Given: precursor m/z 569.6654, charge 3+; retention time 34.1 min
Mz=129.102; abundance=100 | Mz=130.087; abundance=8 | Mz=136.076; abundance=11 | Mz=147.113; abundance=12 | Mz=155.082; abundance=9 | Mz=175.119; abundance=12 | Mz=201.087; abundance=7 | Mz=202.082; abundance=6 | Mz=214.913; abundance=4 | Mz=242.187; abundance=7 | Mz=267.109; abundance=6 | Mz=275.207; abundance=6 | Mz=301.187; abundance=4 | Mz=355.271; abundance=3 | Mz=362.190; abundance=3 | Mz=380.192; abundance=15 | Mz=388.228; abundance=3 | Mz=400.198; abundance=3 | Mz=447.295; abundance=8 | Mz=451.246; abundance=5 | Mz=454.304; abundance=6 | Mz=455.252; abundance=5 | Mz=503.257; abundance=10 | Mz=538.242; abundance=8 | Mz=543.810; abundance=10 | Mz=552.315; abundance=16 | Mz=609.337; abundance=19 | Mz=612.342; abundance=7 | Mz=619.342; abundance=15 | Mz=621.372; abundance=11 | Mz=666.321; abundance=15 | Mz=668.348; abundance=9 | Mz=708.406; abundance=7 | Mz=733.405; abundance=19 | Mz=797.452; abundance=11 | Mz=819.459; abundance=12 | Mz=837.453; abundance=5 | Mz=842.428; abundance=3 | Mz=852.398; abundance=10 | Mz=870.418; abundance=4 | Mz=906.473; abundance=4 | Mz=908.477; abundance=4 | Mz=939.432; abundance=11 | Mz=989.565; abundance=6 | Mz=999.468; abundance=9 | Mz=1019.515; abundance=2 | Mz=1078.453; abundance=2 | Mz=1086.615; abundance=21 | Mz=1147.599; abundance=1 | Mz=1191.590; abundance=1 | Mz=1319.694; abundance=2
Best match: IKIEHPGLSIGDTAKK - 99%
Modifications: none | Chemical formula: C76H131N21O23 | Precursor error: +1.0 ppm | Explained intensity: 57% | Backbone bonds with an ion: 12 of 15 | Protein: High mobility group protein B2 (Hmgb2, P30681) | Position in protein: 113-128 | Precursor neutral mass: 1705.974 Da | Residues whose order the peaks leave open: S9-I10, G11-D12, T13-A14
What each peak is:
Mz=129.102; abundance=100; ion=y(1)-H2O | Mz=130.087; abundance=8; ion=y(1)-NH3 | Mz=136.076; abundance=11; ion=? | Mz=147.113; abundance=12; ion=y(1) | Mz=155.082; abundance=9; ion=? | Mz=175.119; abundance=12; ion=? | Mz=201.087; abundance=7; ion=? | Mz=202.082; abundance=6; ion=? | Mz=214.913; abundance=4; ion=? | Mz=242.187; abundance=7; ion=b(2) | Mz=267.109; abundance=6; ion=? | Mz=275.207; abundance=6; ion=y(2) | Mz=301.187; abundance=4; ion=? | Mz=355.271; abundance=3; ion=b(3) | Mz=362.190; abundance=3; ion=? | Mz=380.192; abundance=15; ion=internal IEH | Mz=388.228; abundance=3; ion=b(7)^2 | Mz=400.198; abundance=3; ion=? | Mz=447.295; abundance=8; ion=y(4) | Mz=451.246; abundance=5; ion=? | Mz=454.304; abundance=6; ion=? | Mz=455.252; abundance=5; ion=? | Mz=503.257; abundance=10; ion=? | Mz=538.242; abundance=8; ion=? | Mz=543.810; abundance=10; ion=y(11)^2 | Mz=552.315; abundance=16; ion=? | Mz=609.337; abundance=19; ion=? | Mz=612.342; abundance=7; ion=y(12)^2 | Mz=619.342; abundance=15; ion=y(6) | Mz=621.372; abundance=11; ion=b(5) | Mz=666.321; abundance=15; ion=? | Mz=668.348; abundance=9; ion=y(13)-NH3^2 | Mz=708.406; abundance=7; ion=? | Mz=733.405; abundance=19; ion=y(14)^2 | Mz=797.452; abundance=11; ion=y(15)^2 | Mz=819.459; abundance=12; ion=y(8) | Mz=837.453; abundance=5; ion=? | Mz=842.428; abundance=3; ion=? | Mz=852.398; abundance=10; ion=? | Mz=870.418; abundance=4; ion=? | Mz=906.473; abundance=4; ion=? | Mz=908.477; abundance=4; ion=? | Mz=939.432; abundance=11; ion=? | Mz=989.565; abundance=6; ion=y(10) | Mz=999.468; abundance=9; ion=? | Mz=1019.515; abundance=2; ion=? | Mz=1078.453; abundance=2; ion=? | Mz=1086.615; abundance=21; ion=y(11) | Mz=1147.599; abundance=1; ion=? | Mz=1191.590; abundance=1; ion=? | Mz=1319.694; abundance=2; ion=?
Probably co-isolated: TRGPQAGMAEVGPPGPGK (3+), giving y(3) 301.187, y(6) 552.315, y(7) 609.337, y(8) 708.406, y(9) 837.453, b(10) 999.468

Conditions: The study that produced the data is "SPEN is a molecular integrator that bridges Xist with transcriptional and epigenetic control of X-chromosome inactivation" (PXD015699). The sample derives from Mus musculus. The sample: material: nuclear extract; extract: GFP-trap immunoprecipitate. The sample was digested using trypsin. Fragmentation: HCD; instrument: Q Exactive HF-X.